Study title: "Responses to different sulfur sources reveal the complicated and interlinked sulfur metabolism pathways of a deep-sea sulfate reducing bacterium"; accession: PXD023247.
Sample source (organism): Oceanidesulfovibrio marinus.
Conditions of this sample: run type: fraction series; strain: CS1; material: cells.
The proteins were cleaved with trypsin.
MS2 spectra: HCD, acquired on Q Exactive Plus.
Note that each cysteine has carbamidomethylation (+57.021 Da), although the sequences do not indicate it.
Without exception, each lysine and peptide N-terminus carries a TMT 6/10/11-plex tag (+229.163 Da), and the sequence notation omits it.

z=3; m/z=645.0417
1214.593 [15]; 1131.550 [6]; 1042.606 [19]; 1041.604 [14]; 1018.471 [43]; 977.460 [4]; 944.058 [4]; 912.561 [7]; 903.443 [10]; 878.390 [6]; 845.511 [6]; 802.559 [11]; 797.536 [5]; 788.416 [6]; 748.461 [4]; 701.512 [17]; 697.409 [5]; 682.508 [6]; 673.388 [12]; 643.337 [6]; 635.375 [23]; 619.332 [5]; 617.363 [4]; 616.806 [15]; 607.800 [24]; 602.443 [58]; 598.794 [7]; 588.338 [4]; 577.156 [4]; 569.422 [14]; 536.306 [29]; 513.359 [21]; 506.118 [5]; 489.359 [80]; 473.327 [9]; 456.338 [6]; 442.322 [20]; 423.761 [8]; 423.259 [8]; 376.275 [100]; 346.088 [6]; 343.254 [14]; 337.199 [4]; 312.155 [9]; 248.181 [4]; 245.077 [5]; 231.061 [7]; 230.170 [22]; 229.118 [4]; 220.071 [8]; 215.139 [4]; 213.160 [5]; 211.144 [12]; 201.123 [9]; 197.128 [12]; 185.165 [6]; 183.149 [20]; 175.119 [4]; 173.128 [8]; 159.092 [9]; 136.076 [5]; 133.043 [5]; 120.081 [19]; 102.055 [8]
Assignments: 133.043 (Imm-C(cam)) | 173.128 (int TV-CO) | 185.165 (int VL-CO) | 197.128 (int LT-H2O) | 201.123 (int TV) | 213.160 (int VL) | 215.139 (int LT) | 229.118 (int DL) | 230.170 (whole tag) | 231.061 (int DD) | 343.254 (b1) | 346.088 (int DDD) | 376.275 (y1) | 442.322 (b2) | 489.359 (y2) | 506.118 (int CDDD) | 513.359 (b3) | 602.443 (y3) | 673.388 (b4) | 701.512 (y4) | 788.416 (b5) | 802.559 (y5) | 903.443 (b6) | 1018.471 (b7) | 1131.550 (b8) | 1214.593 (b9-H2O)
Putative peptide: IVACDDDLTVLLK
Confidence in the match: 0.99
Next best: -
Modified residues: only the fixed ones
Chemical formula: C80[13C]8H151N17[15N]2O26S
Monoisotopic mass: 1932.1007 Da
Explained intensity: 59%
Bonds covered: 12 of 12
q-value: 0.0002
Precursor neutral mass: 1932.103 Da